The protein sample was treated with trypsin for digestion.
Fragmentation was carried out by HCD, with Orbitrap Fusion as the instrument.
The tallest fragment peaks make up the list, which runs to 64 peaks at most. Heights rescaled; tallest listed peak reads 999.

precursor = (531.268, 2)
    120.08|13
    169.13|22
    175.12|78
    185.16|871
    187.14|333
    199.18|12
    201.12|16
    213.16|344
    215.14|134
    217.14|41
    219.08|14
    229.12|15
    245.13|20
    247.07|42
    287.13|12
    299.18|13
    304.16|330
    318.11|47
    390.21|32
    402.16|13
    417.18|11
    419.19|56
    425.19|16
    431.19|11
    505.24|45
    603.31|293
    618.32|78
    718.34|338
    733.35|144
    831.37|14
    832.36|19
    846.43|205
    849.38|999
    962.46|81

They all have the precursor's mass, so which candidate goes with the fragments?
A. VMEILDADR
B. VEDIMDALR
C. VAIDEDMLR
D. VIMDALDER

D. Series b and y, matched ions: 2 for A, 3 for B, 2 for C and 9 for D.

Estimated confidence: 99%
Peak labels:
175.12,y1
304.16,y2
419.19,y3
603.31,y5
718.34,y6
849.38,y7
425.19,y7^2
962.46,y8
213.16,b2
287.13,y2-NH3
402.16,y3-NH3
831.37,y7-H2O
185.16,a2
201.12,int. LD-CO
217.14,int. IM-CO
219.08,int. MD-CO
229.12,int. LD
245.13,int. IM
247.07,int. MD
318.11,int. MDA
431.19,int. IMDA
Looks chimeric with: TLLDIDNTR (2+, m/z 530.79): b2 215.14, y3 390.21, y4 505.24, y5 618.32, y6 733.35, y7 846.43